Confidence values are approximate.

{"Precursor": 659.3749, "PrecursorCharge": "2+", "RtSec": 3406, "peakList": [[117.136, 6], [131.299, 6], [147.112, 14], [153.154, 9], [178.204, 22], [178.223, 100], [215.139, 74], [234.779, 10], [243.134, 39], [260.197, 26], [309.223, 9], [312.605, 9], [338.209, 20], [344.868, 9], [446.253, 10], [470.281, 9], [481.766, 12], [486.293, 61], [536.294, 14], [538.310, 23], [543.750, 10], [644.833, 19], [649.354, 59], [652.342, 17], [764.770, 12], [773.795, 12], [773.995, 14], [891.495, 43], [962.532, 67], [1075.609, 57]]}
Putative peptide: EILAK[GG]YPEIK
Posterior probability: 99%
Mods: a diglycine remnant of ubiquitin on K5 | Formula: C61H100N14O18 | Monoisotopic mass: 1316.7340 Da | Precursor mass error: +0.9 ppm | Bonds covered: 7 of 9 | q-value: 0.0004 | Source protein: Sphingolipid delta(4)-desaturase DES1 (DEGS1, O15121)
Assignments: 147.112 y1, 215.139 a2, 243.134 b2, 260.197 y2, 338.209 b3-H2O, 446.253 y6++, 481.766 y7++, 486.293 y4, 538.310 y8++, 649.354 y5, 891.495 y6, 962.532 y7, 1075.609 y8

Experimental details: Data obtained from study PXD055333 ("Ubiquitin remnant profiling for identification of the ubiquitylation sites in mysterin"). The specimen is from Homo sapiens. Recorded for this sample: strain: HEK293T; material: cells; extract: K-ε-GG ubiquitin remnant peptide enrichment. Digestion of the proteins employed trypsin. Which instrument and fragmentation? Orbitrap Fusion Lumos and HCD.